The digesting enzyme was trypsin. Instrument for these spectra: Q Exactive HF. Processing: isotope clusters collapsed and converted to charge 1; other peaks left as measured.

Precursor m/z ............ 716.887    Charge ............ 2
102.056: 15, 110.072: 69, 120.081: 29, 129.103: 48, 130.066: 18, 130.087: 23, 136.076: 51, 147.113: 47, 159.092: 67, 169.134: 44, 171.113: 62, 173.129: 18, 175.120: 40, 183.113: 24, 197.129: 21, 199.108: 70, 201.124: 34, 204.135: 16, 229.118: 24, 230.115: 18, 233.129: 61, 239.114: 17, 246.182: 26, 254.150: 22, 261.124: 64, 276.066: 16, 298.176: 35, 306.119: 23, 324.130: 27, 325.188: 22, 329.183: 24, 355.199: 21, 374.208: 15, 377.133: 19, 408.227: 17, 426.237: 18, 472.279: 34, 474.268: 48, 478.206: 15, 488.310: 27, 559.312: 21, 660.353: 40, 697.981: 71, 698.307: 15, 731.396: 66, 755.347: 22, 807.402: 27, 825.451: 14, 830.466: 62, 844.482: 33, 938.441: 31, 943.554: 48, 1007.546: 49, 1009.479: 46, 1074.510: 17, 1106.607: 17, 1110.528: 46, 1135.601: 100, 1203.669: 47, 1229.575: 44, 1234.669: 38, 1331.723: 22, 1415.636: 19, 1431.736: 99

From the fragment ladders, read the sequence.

The neutral mass calculated from the precursor m/z 716.887 and charge 2+ is 1431.759 Da.

y series, read from the C-terminus, starting from water plus a proton (19.018):
y1 147.113: +128.095 = K
y2 246.182: +99.069 = V
y4 488.310: +242.128 = a gap that could be E + L/I, or K + N
y6 660.353: +172.043 = a gap that could be D + G
y7 731.396: +71.043 = A
y8 844.482: +113.086 = L/I
y9 1007.546: +163.064 = Y
y 1135.601: +128.055 = a gap that could be Q, or A + G
y 1234.669: +99.068 = V
y 1331.723: +97.054 = P
End of the y ladder to MH+: 101.04 = T

Series: b; read from: N-terminus; start: a proton (1.007):
b2 199.108: +198.101 = a gap that could be P + T
b3 298.176: +99.068 = V
b4 355.199: +57.023 = G
b5 426.237: +71.038 = A
b 1074.510: +648.273 = a gap that this step does not resolve
What is left from the last b ion to MH+ less water: 340.25 = a gap that this step does not resolve

Joining the ladders at b 1074.510 and y 488.310: 129.05 = E
Joining the ladders at b 1074.510 and y 246.182: 113.08 = L/I

Putting the steps together: TPVGAYLA<gap 172.043>ELVK. This is not a full sequence. L is written for L/I.

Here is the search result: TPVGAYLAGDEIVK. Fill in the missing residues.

GD accounts for the 172.043 gap (calc. 172.048).
Calculated mass 1431.761 Da; observed 1431.759 Da.

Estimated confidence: firm, 99%
Assignments: 102.056 imm(E), 129.103 y1-H2O, 130.087 y1-NH3, 136.076 imm(Y), 147.113 y1, 171.113 a2, 199.108 b2, 246.182 y2, 254.150 internal PVG, 298.176 b3, 325.188 internal PVGA, 355.199 b4, 408.227 b5-H2O, 426.237 b5, 488.310 y4, 660.353 y6, 731.396 y7, 844.482 y8, 1007.546 y9, 1074.510 b11, 1135.601 y11, 1234.669 y12, 1331.723 y13